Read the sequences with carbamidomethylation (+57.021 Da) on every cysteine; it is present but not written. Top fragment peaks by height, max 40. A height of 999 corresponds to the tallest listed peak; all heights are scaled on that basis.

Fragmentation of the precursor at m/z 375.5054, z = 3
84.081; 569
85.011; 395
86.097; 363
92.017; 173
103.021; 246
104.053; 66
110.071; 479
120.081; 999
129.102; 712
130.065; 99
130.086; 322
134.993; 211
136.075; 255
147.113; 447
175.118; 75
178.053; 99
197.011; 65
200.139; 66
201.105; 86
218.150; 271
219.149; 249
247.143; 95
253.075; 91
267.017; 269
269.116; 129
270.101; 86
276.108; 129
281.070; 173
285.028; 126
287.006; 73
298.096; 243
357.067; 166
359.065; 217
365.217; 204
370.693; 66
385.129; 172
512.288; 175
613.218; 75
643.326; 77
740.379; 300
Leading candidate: SCHPMFFAK
Reliability: near certain, 99%
PTMs: only the fixed ones; Formula: C51H73N13O12S2; Monoisotopic mass: 1123.4943 Da; Precursor error: +0.1 ppm; Explained intensity: 58%; Protein: Uncharacterized protein At3g49140 (At3g49140, Q0WMN5); Neutral mass: 1123.494 Da; Stretches of unproven order: S1-H3
Fragment annotation: 84.081 [imm(K-NH3)], 104.053 [imm(M)], 110.071 [imm(H)], 120.081 [imm(F)], 129.102 [y1-H2O+], 130.086 [y1-NH3+], 147.113 [y1+], 200.139 [y2-H2O+], 218.150 [y2+], 270.101 [int CH-CO], 298.096 [int CH], 365.217 [y3+], 370.693 [y6++], 385.129 [b3+], 512.288 [y4+], 613.218 [b5+], 643.326 [y5+], 740.379 [y6+]

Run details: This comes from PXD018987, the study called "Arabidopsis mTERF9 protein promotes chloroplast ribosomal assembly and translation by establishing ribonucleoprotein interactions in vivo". Material from Arabidopsis thaliana was analysed. The peptides were measured on Q Exactive.